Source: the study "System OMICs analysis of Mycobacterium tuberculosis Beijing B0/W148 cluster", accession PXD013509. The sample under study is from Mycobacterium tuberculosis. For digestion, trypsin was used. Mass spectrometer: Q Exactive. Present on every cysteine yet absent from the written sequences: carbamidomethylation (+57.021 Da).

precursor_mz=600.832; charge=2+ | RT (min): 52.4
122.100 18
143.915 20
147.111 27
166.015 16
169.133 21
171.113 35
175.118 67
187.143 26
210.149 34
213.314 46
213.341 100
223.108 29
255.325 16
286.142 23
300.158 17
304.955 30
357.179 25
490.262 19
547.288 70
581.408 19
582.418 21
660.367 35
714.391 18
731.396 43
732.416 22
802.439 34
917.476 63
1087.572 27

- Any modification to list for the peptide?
  The answer is no.

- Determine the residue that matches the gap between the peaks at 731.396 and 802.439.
  Observed 71.043, residue mass 71.037, matched to alanine (A).

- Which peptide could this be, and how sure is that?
  #1 LGLDAALGSIDR: 99%

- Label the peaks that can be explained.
  171.11 [b2+], 175.12 [y1+], 357.18 [int GLDA], 490.26 [y4+], 547.29 [y5+], 660.37 [y6+], 731.40 [y7+], 802.44 [y8+], 917.48 [y9+], 1087.57 [y11+]

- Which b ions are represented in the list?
  b2.

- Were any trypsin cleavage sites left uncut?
  Missed sites: 0.

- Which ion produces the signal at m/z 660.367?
  Ion: y6+. m/z: 660.367. Corresponds to the last 6 residues (LGSIDR), charge 1+.